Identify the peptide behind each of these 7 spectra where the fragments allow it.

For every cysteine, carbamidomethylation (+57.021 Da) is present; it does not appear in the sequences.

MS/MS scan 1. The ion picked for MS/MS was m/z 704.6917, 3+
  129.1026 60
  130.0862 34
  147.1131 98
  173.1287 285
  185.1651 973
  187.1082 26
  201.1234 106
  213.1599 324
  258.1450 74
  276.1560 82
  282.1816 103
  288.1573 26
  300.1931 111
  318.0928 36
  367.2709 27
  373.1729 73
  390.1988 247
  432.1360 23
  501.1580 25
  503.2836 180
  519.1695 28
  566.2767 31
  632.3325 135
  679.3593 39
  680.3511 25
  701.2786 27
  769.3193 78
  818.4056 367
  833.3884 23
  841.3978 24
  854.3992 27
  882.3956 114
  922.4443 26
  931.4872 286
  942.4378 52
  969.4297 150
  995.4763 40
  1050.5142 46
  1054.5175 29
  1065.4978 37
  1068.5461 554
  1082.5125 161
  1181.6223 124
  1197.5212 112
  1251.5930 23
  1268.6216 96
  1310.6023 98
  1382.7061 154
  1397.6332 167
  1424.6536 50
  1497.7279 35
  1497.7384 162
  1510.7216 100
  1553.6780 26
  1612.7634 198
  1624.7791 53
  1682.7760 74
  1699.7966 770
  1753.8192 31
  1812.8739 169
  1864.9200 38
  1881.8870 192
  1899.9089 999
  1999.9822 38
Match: LVSLSDDNSLHLWEINEK, 99%
Annotation:
129.1026 → y1-H2O+
130.0862 → y1-NH3+
147.1131 → y1+
173.1287 → internal SL-CO
185.1651 → a2+
187.1082 → internal VS
201.1234 → internal SL
213.1599 → b2+
258.1450 → y2-H2O+
276.1560 → y2+
282.1816 → b3-H2O+
288.1573 → internal SLS
300.1931 → b3+
318.0928 → internal SDD
373.1729 → y3-NH3+
390.1988 → y3+
432.1360 → internal SDDN
503.2836 → y4+
566.2767 → internal HLWE
632.3325 → y5+
818.4056 → y6+
841.3978 → y14-H2O++
931.4872 → y7+
1068.5461 → y8+
1181.6223 → y9+
1382.7061 → y11+
1497.7384 → y12+
1612.7634 → y13+
1682.7760 → y14-NH3+
1699.7966 → y14+
1812.8739 → y15+
1881.8870 → y16-H2O+
1899.9089 → y16+

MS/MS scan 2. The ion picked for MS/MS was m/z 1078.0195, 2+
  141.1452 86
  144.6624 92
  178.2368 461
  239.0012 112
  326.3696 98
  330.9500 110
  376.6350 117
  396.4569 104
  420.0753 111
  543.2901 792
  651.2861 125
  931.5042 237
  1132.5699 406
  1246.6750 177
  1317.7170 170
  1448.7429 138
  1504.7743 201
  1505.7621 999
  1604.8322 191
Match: FGMSEVGMALSNPYKPAEAR, 60%
Annotation:
543.2901 → y5+
651.2861 → b6+
931.5042 → y8+
1132.5699 → y10+
1504.7743 → y14+

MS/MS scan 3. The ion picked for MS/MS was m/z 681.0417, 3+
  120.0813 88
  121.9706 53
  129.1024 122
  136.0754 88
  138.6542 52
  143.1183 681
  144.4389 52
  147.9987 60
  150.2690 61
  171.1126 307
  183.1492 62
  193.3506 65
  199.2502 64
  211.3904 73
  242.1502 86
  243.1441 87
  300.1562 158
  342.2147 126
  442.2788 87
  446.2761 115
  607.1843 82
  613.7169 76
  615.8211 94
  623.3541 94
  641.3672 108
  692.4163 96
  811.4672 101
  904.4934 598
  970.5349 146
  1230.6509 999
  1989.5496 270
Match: GIEAVNKVPTQPDFVWLK, 90%
Annotation:
120.0813 → imm F
129.1024 → y1-H2O+
143.1183 → a2+
171.1126 → b2+
243.1441 → internal NK
300.1562 → b3+
342.2147 → internal VNK
446.2761 → y3+
692.4163 → y5+
811.4672 → b8+
904.4934 → y7+
1230.6509 → y10+

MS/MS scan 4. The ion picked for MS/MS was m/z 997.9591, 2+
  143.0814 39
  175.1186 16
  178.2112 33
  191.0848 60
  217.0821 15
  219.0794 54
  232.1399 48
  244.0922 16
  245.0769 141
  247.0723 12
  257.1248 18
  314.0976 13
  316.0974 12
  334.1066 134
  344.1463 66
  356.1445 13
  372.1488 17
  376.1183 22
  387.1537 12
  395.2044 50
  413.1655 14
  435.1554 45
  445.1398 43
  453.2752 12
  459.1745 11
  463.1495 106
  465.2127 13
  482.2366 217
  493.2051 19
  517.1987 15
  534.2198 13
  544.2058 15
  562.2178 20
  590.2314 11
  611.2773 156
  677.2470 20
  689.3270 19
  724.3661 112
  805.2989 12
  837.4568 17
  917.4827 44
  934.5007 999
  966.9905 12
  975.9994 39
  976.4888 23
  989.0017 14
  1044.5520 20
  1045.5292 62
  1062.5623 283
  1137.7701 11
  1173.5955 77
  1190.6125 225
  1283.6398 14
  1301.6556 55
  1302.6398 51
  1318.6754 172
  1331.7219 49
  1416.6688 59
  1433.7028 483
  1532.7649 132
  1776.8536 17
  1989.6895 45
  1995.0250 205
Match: SMDEVDQQQPLLESYGR, 99%
Annotation:
175.1186 → y1+
191.0848 → a2+
217.0821 → internal ES
219.0794 → b2+
232.1399 → y2+
244.0922 → internal DQ
245.0769 → internal DE
257.1248 → internal QQ
316.0974 → b3-H2O+
334.1066 → b3+
344.1463 → internal DEV
372.1488 → internal DQQ
376.1183 → internal MDE
395.2044 → y3+
435.1554 → a4+
445.1398 → b4-H2O+
459.1745 → internal DEVD
463.1495 → b4+
465.2127 → y4-NH3+
482.2366 → y4+
534.2198 → a5+
544.2058 → b5-H2O+
562.2178 → b5+
611.2773 → y5+
677.2470 → b6+
724.3661 → y6+
805.2989 → b7+
837.4568 → y7+
917.4827 → y8-NH3+
934.5007 → y8+
1044.5520 → y9-H2O+
1045.5292 → y9-NH3+
1062.5623 → y9+
1173.5955 → y10-NH3+
1190.6125 → y10+
1301.6556 → y11-NH3+
1318.6754 → y11+
1416.6688 → y12-NH3+
1433.7028 → y12+
1532.7649 → y13+
1776.8536 → y15+

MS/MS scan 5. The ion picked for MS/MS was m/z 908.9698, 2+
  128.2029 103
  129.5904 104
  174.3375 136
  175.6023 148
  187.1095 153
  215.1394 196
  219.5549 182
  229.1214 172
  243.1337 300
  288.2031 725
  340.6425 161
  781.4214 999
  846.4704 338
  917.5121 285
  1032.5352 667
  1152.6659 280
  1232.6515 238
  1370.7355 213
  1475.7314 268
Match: ELVENSLDAGATTIDIR, 90%
Annotation:
215.1394 → a2+
243.1337 → b2+
288.2031 → y2+
846.4704 → y8+
917.5121 → y9+
1032.5352 → y10+
1232.6515 → y12+
1475.7314 → y14+

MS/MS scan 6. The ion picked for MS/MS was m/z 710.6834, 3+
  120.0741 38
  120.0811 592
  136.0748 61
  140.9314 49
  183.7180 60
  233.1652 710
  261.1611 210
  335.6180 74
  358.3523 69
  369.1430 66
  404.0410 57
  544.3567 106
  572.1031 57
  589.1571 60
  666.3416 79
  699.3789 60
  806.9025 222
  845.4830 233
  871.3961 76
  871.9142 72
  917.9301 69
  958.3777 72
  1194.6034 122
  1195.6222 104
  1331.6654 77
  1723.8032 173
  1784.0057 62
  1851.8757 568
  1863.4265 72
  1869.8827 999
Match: FLEQSGHHSFDSVDQIRK, 90%
Annotation:
120.0811 → imm F
233.1652 → a2+
261.1611 → b2+
544.3567 → y4+
666.3416 → y11++
806.9025 → y14++
845.4830 → y7+
1194.6034 → y10+
1331.6654 → y11+
1723.8032 → y15-NH3+
1851.8757 → y16-H2O+
1869.8827 → y16+

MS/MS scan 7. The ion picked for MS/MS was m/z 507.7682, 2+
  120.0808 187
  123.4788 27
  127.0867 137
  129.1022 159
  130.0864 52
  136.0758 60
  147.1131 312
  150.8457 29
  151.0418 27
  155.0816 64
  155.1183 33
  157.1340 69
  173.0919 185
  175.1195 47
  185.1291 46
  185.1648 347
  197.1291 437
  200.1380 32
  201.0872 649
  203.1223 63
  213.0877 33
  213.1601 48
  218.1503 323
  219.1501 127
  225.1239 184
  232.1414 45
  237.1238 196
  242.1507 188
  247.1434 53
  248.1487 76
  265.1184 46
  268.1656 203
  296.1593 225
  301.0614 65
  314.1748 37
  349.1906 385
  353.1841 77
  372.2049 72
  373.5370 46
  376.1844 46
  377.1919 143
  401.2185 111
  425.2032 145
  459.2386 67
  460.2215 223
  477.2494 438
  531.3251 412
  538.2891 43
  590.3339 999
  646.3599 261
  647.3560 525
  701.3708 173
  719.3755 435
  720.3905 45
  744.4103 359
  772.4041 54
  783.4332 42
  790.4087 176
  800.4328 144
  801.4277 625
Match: [Gln->pyro-Glu]-QLAELQMAK, 99%
Annotation:
129.1022 → y1-H2O+
130.0864 → y1-NH3+
147.1131 → y1+
157.1340 → internal LA-CO
173.0919 → internal AE-CO
185.1291 → internal LA
197.1291 → a2+
200.1380 → y2-H2O+
201.0872 → internal AE
218.1503 → y2+
225.1239 → b2+
242.1507 → internal LQ
268.1656 → a3+
296.1593 → b3+
349.1906 → y3+
425.2032 → b4+
459.2386 → y4-H2O+
460.2215 → y4-NH3+
477.2494 → y4+
538.2891 → b5+
590.3339 → y5+
701.3708 → y6-H2O+
719.3755 → y6+
772.4041 → y7-H2O+
790.4087 → y7+

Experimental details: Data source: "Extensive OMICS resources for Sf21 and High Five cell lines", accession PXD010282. Organisms in this study: Spodoptera frugiperda and Trichoplusia ni. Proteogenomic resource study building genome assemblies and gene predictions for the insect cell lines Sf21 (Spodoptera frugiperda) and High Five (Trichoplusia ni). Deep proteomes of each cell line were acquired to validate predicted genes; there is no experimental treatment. Proteolysis: trypsin. The peak lists were processed by MaxQuant, which moves fragments of known charge to their 1+ m/z.